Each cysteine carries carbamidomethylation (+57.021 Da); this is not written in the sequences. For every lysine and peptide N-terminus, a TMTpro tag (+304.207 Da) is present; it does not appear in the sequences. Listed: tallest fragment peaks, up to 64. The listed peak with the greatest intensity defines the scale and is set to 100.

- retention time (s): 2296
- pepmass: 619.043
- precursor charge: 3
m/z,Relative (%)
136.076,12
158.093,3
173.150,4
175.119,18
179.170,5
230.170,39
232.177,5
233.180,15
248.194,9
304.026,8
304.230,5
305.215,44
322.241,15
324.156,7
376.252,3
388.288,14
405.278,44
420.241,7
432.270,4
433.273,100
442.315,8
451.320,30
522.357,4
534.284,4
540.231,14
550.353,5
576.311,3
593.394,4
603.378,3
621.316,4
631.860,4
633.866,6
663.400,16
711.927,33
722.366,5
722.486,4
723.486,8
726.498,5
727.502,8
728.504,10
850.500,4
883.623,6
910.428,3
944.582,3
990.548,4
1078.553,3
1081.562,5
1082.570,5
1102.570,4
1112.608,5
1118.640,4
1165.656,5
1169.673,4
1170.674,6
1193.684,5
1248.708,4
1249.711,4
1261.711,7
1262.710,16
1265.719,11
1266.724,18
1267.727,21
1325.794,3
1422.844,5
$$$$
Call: QPPETDKK
Confidence in the match: firm
Other candidates: none close
PTMs: only the fixed ones
Monoisotopic mass: 1854.1032 Da
Intensity explained: 45%
Bonds covered: 5 of 7
Protein: Protein LYRIC (Mtdh, Q9Z1W6)
Location: 150-157
Precursor neutral mass: 1854.107 Da
Ion assignments:
| m/z | ion |
|---|---|
| 305.215 | whole tag |
| 324.156 | internal PPE |
| 405.278 | a_1 |
| 433.273 | b_1 |
| 442.315 | y_2(2+) |
| 451.320 | y_1 |
| 540.231 | internal PPETD |
| 550.353 | y_4(2+) |
| 663.400 | y_6(2+) |
| 711.927 | y_7(2+) |
| 883.623 | y_2 |
| 1325.794 | y_6 |
| 1422.844 | y_7 |

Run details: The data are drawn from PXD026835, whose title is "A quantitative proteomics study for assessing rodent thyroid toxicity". The sample material stems from Rattus norvegicus. The sample: strain: Wistar (RjHan:WI), male; material: liver; fraction: 1. For digestion, trypsin was used. Instrument: Q Exactive HF; fragmentation: HCD.